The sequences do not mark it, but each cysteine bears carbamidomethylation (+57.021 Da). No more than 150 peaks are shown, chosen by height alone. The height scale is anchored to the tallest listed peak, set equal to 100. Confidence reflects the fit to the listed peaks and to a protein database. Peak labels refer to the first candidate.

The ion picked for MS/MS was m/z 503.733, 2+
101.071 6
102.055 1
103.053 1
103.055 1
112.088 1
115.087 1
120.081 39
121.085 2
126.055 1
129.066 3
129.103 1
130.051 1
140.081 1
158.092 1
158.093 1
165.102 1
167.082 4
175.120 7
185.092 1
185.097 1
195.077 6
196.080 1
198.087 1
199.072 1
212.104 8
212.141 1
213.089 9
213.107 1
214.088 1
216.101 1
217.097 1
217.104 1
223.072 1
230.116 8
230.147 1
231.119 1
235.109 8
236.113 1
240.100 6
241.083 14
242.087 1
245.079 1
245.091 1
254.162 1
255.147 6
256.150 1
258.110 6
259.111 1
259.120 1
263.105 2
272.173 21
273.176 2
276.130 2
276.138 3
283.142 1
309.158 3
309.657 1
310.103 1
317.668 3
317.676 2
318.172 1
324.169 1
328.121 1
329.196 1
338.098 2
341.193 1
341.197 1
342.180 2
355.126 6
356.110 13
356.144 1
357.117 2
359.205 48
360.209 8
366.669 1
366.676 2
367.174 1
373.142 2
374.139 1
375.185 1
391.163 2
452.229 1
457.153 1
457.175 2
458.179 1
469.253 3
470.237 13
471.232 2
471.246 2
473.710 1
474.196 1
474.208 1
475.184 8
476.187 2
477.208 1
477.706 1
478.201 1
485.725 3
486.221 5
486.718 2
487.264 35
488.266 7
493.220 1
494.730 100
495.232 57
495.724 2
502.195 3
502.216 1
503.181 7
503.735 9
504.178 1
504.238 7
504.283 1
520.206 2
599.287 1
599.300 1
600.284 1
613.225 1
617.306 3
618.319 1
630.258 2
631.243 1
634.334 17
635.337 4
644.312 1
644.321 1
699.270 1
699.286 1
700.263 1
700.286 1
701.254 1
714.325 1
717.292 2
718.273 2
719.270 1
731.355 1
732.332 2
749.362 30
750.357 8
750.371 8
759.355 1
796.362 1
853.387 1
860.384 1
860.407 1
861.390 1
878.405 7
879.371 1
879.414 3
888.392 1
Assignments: a1 at 101.07, Imm-E at 102.06, Imm-R-NH3 at 112.09, Imm-F at 120.08, Imm-F isotope at 121.09, y1-NH3 at 158.09, SP-H2O internal at 167.08, y1 at 175.12, SP internal at 185.09, QS-H2O internal at 198.09, QS internal at 216.10, a2 at 230.12, a2 isotope at 231.12, DF-CO internal at 235.11, DF-CO internal isotope at 236.11, b2-H2O at 240.10, b2-NH3 at 241.08, b2-NH3 isotope at 242.09, ED internal at 245.08, y2-H2O at 254.16, y2-NH3 at 255.15, y2-NH3 isotope at 256.15, b2 at 258.11, b2 isotope at 259.11, DF internal at 263.11, y2 at 272.17, y2 isotope at 273.18, FQ internal at 276.14, y5-NH3^2 at 309.16, y5-NH3^2 isotope at 309.66, y5^2 at 317.67, y5^2 isotope at 318.17, y3-H2O at 341.19, y3-NH3 at 342.18, b3-H2O at 355.13, b3-NH3 at 356.11, b3-NH3 isotope at 357.12, y3 at 359.21, y3 isotope at 360.21, y6-NH3^2 at 366.67, y6-NH3^2 isotope at 367.17, y6^2 at 375.19, DFQ internal at 391.16, y4-H2O at 469.25, y4-NH3 at 470.24, y4-NH3 isotope at 471.25, DFQS internal at 478.20, y4 at 487.26, y4 isotope at 488.27, precursor-H2O^2 at 494.73, precursor-H2O^2 isotope at 495.23, precursor^2 at 503.74, precursor^2 isotope at 504.24, b4 at 520.21, y5-NH3 at 617.31, y5-NH3 isotope at 618.32, b5-H2O at 630.26, b5-NH3 at 631.24, y5 at 634.33, y5 isotope at 635.34, b6-H2O at 717.29, b6-NH3 at 718.27, b6-NH3 isotope at 719.27, y6-H2O at 731.36, y6-NH3 at 732.33, y6 at 749.36, y6 isotope at 750.36, y6 isotope at 750.37, y7 at 878.41, y7 isotope at 879.41
ID: QEDFQSPR 99%
Share of listed intensity explained: 82% | Observed mass: 1005.451 Da | Order not fixed by the main ion series: none

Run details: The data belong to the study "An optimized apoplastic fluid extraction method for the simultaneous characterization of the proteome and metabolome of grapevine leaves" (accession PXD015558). Sample species: Vitis vinifera. The study optimises a vacuum-infiltration-centrifugation method to extract apoplastic fluid from grapevine leaves for simultaneous proteome and metabolome profiling. Two cultivars, Trincadeira and Regent, were sampled from clonal plants. Proteins were fractionated by 1D gel and digested in-gel. Recorded for this sample: material: leaf apoplastic fluid; extract: apoplastic proteins, methanol/ammonium acetate precipitated, in-gel trypsin digest. Proteolysis: trypsin. Acquisition instrument: TripleTOF 6600.